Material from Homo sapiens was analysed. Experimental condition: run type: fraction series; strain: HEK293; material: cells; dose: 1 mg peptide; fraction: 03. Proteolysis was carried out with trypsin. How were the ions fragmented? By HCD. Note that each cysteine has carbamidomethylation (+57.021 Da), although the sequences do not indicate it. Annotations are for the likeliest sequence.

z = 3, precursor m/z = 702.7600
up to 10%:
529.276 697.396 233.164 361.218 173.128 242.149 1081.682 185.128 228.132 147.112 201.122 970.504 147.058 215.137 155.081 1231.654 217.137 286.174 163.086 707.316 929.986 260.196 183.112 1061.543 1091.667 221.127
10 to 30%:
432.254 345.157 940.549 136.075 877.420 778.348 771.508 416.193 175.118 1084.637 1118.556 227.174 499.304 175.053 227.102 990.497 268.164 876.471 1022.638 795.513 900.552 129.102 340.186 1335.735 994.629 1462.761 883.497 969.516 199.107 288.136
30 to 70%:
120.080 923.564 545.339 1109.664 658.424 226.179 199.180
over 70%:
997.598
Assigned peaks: 997.598 y9; 923.564 b8; 545.339 y5; 1109.664 b10; 658.424 y6; 199.180 a2; 432.254 y4; 940.549 y17^2; 771.508 y7; 175.118 y1; 1084.637 y10; 227.174 b2; 499.304 y9^2; 227.102 PE internal; 1022.638 b9; 795.513 b7; 900.552 y8; 340.186 PEL internal; 199.107 PE-CO internal; 361.218 y3; 185.128 LA internal; 228.132 QV internal
Sequence: LLLDRLAQVSPELLLASVR (confidence 99%)
Modified residues: none; Elemental formula: C95H168N26O27; Calculated mass: 2105.2572 Da